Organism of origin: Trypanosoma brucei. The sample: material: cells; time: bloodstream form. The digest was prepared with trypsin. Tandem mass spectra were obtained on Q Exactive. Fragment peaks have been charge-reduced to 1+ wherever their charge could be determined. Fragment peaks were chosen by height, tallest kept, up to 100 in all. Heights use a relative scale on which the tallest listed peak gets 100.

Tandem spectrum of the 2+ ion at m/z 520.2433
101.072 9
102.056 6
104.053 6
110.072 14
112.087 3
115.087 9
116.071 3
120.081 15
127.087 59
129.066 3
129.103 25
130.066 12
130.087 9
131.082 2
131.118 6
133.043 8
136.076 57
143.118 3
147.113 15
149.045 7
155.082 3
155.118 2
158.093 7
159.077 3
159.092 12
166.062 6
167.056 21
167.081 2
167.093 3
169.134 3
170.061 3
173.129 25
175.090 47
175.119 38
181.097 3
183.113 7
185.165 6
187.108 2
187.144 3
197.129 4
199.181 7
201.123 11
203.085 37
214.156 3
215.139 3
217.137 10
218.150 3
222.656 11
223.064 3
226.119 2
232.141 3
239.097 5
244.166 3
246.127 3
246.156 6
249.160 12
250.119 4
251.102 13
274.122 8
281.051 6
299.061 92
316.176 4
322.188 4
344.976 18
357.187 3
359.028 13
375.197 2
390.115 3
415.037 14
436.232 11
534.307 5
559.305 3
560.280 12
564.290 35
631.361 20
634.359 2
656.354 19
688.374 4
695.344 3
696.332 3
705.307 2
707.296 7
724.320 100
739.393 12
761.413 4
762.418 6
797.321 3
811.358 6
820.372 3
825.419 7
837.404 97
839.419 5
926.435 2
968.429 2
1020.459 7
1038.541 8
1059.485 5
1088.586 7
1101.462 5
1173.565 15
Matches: {"AMLC(+57.02)QNFR": "99%"}
Modifications: carbamidomethylation on C4 | Chemical formula: C43H70N14O12S2 | Calculated monoisotopic mass: 1038.4739 Da | Mass error: -1.8 ppm | Explained intensity: 36% | Backbone bonds with an ion: 6 of 7 | Protein: Carbamoyl phosphate synthase arginine-specific large chain (Tb05.6E7.720, Q57U86) | Species: Trypanosoma brucei | Precursor neutral mass: 1038.472 Da | Order not fixed by the main ion series: A1-M2
Assignments:
101.072,immonium Q
104.053,immonium M
112.087,immonium R-NH3
120.081,immonium F
133.043,immonium C(cam)
158.093,y1-NH3
175.090,a2
175.119,y1
203.085,b2
322.188,y2
436.232,y3
564.290,y4
707.296,y5-NH3
724.320,y5
820.372,y6-NH3
837.404,y6